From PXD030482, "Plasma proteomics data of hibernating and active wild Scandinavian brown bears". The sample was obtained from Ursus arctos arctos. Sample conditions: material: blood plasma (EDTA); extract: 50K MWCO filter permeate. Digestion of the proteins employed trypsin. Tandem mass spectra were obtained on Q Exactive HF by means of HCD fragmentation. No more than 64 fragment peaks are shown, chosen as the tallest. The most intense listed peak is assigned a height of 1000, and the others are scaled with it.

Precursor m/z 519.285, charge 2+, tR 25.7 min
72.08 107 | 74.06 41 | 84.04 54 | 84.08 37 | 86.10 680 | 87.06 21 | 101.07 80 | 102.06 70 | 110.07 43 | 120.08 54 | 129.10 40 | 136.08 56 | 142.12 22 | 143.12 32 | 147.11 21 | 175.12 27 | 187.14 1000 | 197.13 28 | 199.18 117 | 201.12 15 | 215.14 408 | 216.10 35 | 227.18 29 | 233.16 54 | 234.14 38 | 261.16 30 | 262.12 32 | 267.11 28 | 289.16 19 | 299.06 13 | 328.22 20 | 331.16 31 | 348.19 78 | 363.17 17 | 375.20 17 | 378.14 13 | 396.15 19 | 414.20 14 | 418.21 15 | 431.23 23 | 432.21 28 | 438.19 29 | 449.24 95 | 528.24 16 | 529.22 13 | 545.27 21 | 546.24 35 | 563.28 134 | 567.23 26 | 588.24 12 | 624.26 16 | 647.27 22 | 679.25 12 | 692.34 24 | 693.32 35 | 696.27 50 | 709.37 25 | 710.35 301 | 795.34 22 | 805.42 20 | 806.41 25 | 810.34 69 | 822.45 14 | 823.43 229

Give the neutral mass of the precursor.
A neutral mass of 1036.555 Da follows from (m/z − 1.00728) × 2.

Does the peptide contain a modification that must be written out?
Modifications to report: none.

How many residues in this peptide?
Residues: 9.

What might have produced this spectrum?
TLIFNTNSK
Probability: 99%
Also possible: n/a

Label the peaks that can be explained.
a(2) 187.14, imm L/I 86.10, b(2) 215.14, y(6) 710.35, y(7) 823.43, y(5) 563.28, int. LI-CO 199.18, y(4) 449.24, y(3) 348.19, imm F 120.08, int. IF-CO 233.16, a(1) 74.06, y(1)-H2O 129.10, y(2) 234.14, imm K-NH3 84.08, int. NT 216.10, y(6)-NH3 693.32, int. FN 262.12, y(3)-NH3 331.16, int. IF 261.16, int. LI 227.18, b(2)-H2O 197.13, y(4)-NH3 432.21, y(7)-NH3 806.41, y(6)-H2O 692.34, y(4)-H2O 431.23, y(5)-H2O 545.27, imm N 87.06, y(1) 147.11, b(3) 328.22, y(7)-H2O 805.42, int. FNT 363.17, int. IFN 375.20

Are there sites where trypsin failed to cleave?
No missed cleavages.

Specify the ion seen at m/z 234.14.
It is y(2) at m/z 234.14: the last 2 residues (SK), charge 1+.

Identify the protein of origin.
Immunoglobulin V-set domain-containing protein (A0A452QAD2, Ursus americanus), residues 67 to 75; the same sequence is also encoded elsewhere (other genes: 2).